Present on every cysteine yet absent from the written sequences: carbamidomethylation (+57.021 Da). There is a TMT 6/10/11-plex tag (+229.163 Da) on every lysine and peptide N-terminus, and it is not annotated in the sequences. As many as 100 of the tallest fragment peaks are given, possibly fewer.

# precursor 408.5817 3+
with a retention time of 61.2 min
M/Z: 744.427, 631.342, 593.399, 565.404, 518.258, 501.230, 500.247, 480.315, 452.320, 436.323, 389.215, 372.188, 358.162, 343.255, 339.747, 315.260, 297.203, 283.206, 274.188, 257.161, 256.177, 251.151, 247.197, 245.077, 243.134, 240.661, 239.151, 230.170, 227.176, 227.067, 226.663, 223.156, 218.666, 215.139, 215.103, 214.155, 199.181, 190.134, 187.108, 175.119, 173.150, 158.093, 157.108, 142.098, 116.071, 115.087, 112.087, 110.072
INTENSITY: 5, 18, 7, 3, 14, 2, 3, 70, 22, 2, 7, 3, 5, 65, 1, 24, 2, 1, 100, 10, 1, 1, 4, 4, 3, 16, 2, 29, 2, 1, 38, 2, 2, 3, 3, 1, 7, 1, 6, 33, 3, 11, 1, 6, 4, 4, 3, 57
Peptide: LHLIEDVR [0.99]
Molecular formula: C52[13C]4H95N14[15N]O15
Calculated mass: 1222.7237 Da
Precursor error: -0.3 ppm
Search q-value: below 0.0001
Organism: Drosophila melanogaster
Observed mass: 1222.723 Da
Assigned peaks:
110.072: imm H
112.087: imm R-NH3
157.108: y1-H2O
158.093: y1-NH3
175.119: y1
187.108: int(DV-CO)
199.181: int(LI-CO)
215.103: int(DV)
215.139: int(IE-CO)
223.156: int(HL-CO)
227.067: int(ED-H2O)
227.176: int(LI)
230.170: tag ion
240.661: b2^2
243.134: int(IE)
245.077: int(ED)
251.151: int(HL)
256.177: y2-H2O
257.161: y2-NH3
274.188: y2
297.203: b3^2
315.260: a1
343.255: b1
358.162: int(IED)
372.188: y3-NH3
389.215: y3
452.320: a2
480.315: b2
500.247: y4-H2O
501.230: y4-NH3
518.258: y4
565.404: a3
593.399: b3
631.342: y5
744.427: y6

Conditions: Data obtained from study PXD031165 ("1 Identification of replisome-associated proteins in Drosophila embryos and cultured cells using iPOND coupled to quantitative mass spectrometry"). Sample origin: Drosophila melanogaster. The sample: extract: iPOND streptavidin pull-down of EdU-labelled nascent chromatin; multiplexed conditions: EdU pulse and thymidine chase replicates. Proteolysis was carried out with trypsin. Fragmentation technique: HCD.